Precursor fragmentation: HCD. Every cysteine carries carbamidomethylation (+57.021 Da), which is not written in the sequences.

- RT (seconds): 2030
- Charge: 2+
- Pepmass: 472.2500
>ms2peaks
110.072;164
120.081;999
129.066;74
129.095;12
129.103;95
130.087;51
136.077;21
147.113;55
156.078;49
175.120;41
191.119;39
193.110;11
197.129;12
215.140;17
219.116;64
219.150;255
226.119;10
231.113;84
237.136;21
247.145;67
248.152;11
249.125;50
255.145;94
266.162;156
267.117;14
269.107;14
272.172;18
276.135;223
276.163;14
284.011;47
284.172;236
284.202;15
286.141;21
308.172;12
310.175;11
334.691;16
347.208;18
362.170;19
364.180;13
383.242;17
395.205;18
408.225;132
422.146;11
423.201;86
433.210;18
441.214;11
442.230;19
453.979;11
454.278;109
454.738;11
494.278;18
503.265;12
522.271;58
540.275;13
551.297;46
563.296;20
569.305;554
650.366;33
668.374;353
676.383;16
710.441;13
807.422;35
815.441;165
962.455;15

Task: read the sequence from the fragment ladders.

Taking the precursor at m/z 472.2500 with its charge of 2+, we get a neutral mass of 942.485 Da.

The y ladder begins at 19.018 (water plus a proton) and is read from the C-terminus:
y1 147.113: +128.095 = K
y2 284.172: +137.059 = H
y3 383.242: +99.070 = V
y4 454.278: +71.036 = A
y5 569.305: +115.027 = D
y6 668.374: +99.069 = V
y7 815.441: +147.067 = F
What remains between the final y ion and the whole peptide (MH+)? 128.05 = possibly Q, or A + G (order not shown)

Beginning at a proton (1.007), read the b ions from the N-terminus:
b? 129.066: +128.059 = possibly Q, or A + G (order not shown)
b? 276.135: +147.069 = F

Partial sequence: (128.059 Da)FVDAVHK.

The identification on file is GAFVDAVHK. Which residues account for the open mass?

128.059 = GA (calculated 128.059)
The peptide's calculated mass is 942.492 Da.

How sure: strong
What each peak is: 110.072: imm(H), 120.081: imm(F), 129.066: b2, 129.103: y1-H2O, 130.087: y1-NH3, 147.113: y1, 191.119: int. AF-CO, 219.116: int. AF, 219.150: int. FV-CO, 237.136: int. VH, 247.145: int. FV, 266.162: y2-H2O, 276.135: b3, 284.172: y2, 286.141: int. VDA, 308.172: int. AVH, 334.691: y6^2, 362.170: int. FVD, 383.242: y3, 408.225: y7^2, 423.201: int. DAVH, 433.210: int. AFVD, 454.278: y4, 551.297: y5-H2O, 569.305: y5, 650.366: y6-H2O, 668.374: y6, 815.441: y7